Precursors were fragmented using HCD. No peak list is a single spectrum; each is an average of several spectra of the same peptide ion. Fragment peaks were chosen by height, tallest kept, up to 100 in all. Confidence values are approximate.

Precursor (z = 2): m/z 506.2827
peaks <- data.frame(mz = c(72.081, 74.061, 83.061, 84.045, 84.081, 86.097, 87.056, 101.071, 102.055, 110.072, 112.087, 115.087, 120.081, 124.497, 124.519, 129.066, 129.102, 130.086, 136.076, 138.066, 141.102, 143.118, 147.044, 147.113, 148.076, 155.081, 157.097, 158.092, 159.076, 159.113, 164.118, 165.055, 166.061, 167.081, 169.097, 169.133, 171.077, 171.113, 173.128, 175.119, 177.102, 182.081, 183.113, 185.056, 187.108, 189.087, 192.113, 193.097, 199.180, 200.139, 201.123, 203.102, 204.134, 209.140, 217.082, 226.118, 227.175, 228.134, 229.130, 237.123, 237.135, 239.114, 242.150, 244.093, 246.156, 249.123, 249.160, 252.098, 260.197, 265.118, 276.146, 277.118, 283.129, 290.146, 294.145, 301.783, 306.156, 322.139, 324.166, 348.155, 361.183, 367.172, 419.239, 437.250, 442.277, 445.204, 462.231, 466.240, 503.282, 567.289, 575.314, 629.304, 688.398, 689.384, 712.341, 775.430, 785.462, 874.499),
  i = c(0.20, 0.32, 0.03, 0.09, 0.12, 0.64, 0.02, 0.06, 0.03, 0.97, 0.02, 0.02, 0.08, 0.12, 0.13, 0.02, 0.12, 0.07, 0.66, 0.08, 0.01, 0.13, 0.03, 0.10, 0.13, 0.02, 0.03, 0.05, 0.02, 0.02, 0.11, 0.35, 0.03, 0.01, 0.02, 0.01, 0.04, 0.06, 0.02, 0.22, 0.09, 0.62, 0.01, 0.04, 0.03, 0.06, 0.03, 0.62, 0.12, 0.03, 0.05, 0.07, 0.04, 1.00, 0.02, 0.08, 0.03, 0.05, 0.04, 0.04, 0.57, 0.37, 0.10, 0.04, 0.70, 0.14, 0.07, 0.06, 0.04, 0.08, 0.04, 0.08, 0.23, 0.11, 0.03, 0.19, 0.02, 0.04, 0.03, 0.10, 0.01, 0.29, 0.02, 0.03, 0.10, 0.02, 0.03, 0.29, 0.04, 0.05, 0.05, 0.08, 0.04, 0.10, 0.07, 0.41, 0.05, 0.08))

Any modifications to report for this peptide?
No, there is none to report.

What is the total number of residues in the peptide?
Residue count: 9.

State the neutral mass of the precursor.
Using (m/z − 1.00728) × 2, the mass is 1010.551 Da.

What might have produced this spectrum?
HVSLITDAR
Certainty: 99%

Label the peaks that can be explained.
72.081 [immonium V]; 74.061 [immonium T]; 86.097 [immonium L/I]; 110.072 [immonium H]; 112.087 [immonium R-17]; 158.092 [y1-17]; 175.119 [y1]; 209.140 [a2]; 229.130 [y2-17]; 237.135 [b2]; 246.156 [y2]; 306.156 [b3-18]; 324.166 [b3]; 361.183 [y3]; 437.250 [b4]; 445.204 [y4-17]; 462.231 [y4]; 575.314 [y5]; 688.398 [y6]; 775.430 [y7]; 874.499 [y8]

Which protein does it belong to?
D-xylonate dehydratase YjhG (yjhG, P39358), residues 527 to 535.